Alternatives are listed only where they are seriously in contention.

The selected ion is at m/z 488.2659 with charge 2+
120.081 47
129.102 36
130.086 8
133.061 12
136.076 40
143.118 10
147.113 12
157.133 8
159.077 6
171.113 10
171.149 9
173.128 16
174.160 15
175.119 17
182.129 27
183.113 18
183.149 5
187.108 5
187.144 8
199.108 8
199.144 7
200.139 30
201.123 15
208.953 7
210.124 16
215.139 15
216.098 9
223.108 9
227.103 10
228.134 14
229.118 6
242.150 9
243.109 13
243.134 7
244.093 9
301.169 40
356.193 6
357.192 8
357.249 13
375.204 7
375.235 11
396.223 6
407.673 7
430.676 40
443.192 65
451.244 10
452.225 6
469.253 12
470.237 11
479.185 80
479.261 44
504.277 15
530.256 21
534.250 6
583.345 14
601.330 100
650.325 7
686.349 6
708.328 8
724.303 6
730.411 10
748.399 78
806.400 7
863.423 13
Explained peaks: 175.119 (y1 +R), 375.235 (y3 +VT), 504.277 (y4 +E), 601.330 (y5 +P), 301.169 (y5++), 748.399 (y6 +F), 228.134 (b2 +QV), 375.204 (b3 +F), 210.124 (b2-H2O), 357.192 (b3-H2O), 200.139 (a2), 479.261 (parent-H2O++), 120.081 (imm. F)
Best candidate: QVFPEVTR - 0.98
Chemical formula: C44H70N12O13
Calculated monoisotopic mass: 974.5185 Da
Precursor mass error: -1.3 ppm
Precursor neutral mass: 974.517 Da
Specificity: one end was not made by the enzyme
Residues whose order the peaks leave open: Q1-V2, V6-T7

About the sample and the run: Digestion of the proteins employed trypsin. Mass spectrometer: Q Exactive.